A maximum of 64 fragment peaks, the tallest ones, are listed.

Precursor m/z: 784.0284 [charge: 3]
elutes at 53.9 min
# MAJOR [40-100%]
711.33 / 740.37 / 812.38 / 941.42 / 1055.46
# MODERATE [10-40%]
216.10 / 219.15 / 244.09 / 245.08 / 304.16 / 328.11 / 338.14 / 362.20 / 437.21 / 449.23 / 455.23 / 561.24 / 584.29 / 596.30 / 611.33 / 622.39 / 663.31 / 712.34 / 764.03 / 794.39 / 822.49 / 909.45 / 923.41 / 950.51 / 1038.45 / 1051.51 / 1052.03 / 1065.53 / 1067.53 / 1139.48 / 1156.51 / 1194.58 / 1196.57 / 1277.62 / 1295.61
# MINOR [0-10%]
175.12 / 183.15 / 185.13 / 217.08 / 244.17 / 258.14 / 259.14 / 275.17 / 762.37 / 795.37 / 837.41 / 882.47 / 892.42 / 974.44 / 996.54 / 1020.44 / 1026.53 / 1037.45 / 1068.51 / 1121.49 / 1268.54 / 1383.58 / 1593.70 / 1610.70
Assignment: GVFVAHEPLDETNETDFSSQK
Conf.: 90%
Formula: C102H152N26O38 | Calculated monoisotopic mass: 2349.0761 Da | Precursor mass error: -5.4 ppm | Share of listed intensity explained: 67% | Bond coverage: 15 of 20 | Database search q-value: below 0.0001 | Species: Nasonia vitripennis | Neutral mass: 2349.063 Da | Residues the ladder does not order: G1-F3, A5-H6, P8-L9, Q20-K21
Explained peaks: 216.10 (int TN), 217.08 (int TD), 244.09 (int NE), 245.08 (int DE), 258.14 (y2-NH3), 275.17 (y2), 304.16 (b3), 338.14 (int AHE), 362.20 (y3), 437.21 (int VAHE), 449.23 (y4), 596.30 (y5), 611.33 (b6), 711.33 (y6), 740.37 (b7), 812.38 (y7), 923.41 (y8-H2O), 941.42 (y8), 950.51 (b9), 974.44 (y17²⁺), 1037.45 (y9-H2O), 1038.45 (b19²⁺), 1055.46 (y9), 1065.53 (b10), 1139.48 (y10-NH3), 1156.51 (y10), 1194.58 (b11), 1277.62 (b12-H2O), 1295.61 (b12), 1593.70 (y14-NH3), 1610.70 (y14)

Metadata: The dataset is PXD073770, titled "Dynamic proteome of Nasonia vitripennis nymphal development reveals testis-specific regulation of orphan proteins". Sample source (organism): Nasonia vitripennis. Protein cleavage by trypsin. Instrument = Q Exactive HF.